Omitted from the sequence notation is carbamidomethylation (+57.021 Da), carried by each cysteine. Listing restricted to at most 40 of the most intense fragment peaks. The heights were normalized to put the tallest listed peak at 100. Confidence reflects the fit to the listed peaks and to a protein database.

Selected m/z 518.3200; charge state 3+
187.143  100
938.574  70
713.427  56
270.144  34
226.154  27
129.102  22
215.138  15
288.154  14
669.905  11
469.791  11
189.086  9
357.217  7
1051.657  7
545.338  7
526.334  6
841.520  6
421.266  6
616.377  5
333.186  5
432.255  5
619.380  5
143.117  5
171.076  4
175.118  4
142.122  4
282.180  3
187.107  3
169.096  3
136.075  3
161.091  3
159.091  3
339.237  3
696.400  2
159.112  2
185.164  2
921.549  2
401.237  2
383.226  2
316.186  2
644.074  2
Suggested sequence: TITSVLPKPALVASR, probability 0.99
Chemical formula: C70H125N19O20
Monoisotopic mass: 1551.9348 Da
Backbone bonds with an ion: 11 of 14
Taxon: Homo sapiens
Assignments: 159.11 is internal-SV-CO; 161.09 is internal-TS-CO; 169.10 is internal-PA; 171.08 is internal-TS-H2O; 175.12 is y1; 187.11 is internal-SV; 187.14 is a2; 189.09 is internal-TS; 215.14 is b2; 226.15 is internal-PK; 270.14 is internal-TSV-H2O; 282.18 is internal-PAL; 288.15 is internal-TSV; 316.19 is b3; 333.19 is y3; 339.24 is internal-LPK; 357.22 is y7 2+; 401.24 is internal-ITSV; 421.27 is y8 2+; 432.26 is y4; 469.79 is y9 2+; 526.33 is y10 2+; 545.34 is y5; 616.38 is y6; 619.38 is y12 2+; 669.91 is y13 2+; 696.40 is y7-NH3; 713.43 is y7; 841.52 is y8; 921.55 is y9-NH3; 938.57 is y9; 1051.66 is y10

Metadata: Sample: Homo sapiens. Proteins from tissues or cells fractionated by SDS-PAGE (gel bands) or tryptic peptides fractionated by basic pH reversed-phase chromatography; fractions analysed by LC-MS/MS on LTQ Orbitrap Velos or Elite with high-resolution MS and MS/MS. Recorded for this sample: clinical group: histologically normal; time: fetal; material: liver; extract: basic reversed-phase peptide fractionation; method: basic reversed-phase fractionation, LTQ Orbitrap Elite; fraction: 02. Fragmented using HCD.